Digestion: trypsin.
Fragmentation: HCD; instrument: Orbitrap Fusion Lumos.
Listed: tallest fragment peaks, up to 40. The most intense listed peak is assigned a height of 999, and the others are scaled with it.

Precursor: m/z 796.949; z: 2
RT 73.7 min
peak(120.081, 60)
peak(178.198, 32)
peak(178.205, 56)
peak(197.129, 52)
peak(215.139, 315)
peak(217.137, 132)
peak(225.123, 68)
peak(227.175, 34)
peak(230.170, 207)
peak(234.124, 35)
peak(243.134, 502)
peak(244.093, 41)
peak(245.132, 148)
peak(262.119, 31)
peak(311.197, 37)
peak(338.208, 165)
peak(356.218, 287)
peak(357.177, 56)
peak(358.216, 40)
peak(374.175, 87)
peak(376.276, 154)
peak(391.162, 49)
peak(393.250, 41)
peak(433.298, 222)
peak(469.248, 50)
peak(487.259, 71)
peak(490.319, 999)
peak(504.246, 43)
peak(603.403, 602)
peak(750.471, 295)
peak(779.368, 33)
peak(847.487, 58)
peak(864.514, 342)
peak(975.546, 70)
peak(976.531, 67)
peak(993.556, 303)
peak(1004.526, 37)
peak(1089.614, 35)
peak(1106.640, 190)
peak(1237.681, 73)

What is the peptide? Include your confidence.
- ELLMLENFIGGK[TMT6plex] (confident)

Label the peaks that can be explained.
mz,ion
376.276,y1
433.298,y2
490.319,y3
603.403,y4
750.471,y5
864.514,y6
993.556,y7
1106.640,y8
1237.681,y9
243.134,b2
356.218,b3
487.259,b4
847.487,y6-NH3
975.546,y7-H2O
976.531,y7-NH3
1089.614,y8-NH3
225.123,b2-H2O
338.208,b3-H2O
469.248,b4-H2O
215.139,a2
217.137,LM-CO internal
227.175,LL internal
234.124,NF-CO internal
244.093,EN internal
245.132,LM internal
262.119,NF internal
357.177,LEN internal
358.216,LLM internal
374.175,MLE internal
391.162,ENF internal
504.246,LENF internal
120.081,F immonium
230.170,cleaved tag